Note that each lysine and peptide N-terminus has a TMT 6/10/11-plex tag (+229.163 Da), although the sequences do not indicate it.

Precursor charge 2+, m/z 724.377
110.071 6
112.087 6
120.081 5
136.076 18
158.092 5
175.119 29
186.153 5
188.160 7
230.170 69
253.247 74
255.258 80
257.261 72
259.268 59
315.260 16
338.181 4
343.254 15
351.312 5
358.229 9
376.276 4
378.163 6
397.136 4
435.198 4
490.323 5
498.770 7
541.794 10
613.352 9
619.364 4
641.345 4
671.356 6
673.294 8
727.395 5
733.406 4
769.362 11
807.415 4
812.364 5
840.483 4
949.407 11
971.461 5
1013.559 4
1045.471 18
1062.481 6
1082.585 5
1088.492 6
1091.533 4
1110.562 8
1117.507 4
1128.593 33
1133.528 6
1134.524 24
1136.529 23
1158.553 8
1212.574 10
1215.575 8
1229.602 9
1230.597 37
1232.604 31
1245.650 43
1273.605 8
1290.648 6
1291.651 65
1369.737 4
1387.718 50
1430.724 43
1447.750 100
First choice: IFENLQNYR, carrying a sodium ion in place of a proton (+21.982 Da) at an undetermined site (prob. 20%) / LFENLQNYR and a sodium ion in place of a proton (+21.982 Da), position not fixed by the fragments (prob. 20%)
Mass alone cannot separate the I and L versions.
Measured neutral mass: 1446.739 Da
Fragment matches (first sequence): 112.087 imm R-NH3; 120.081 imm F; 136.076 imm Y; 158.092 y1-NH3; 175.119 y1; 230.170 intact tag; 315.260 a1; 338.181 y2; 343.254 b1; 435.198 y3-NH3; 490.323 b2; 613.352 a3; 641.345 b3; 807.415 y6; 1447.750 p

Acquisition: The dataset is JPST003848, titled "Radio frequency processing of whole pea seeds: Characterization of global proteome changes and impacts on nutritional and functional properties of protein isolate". Origin (species): Lathyrus oleraceus subsp. oleraceus. Sample details: material: seed protein isolate. Digested with trypsin. Spectra were acquired on Q Exactive.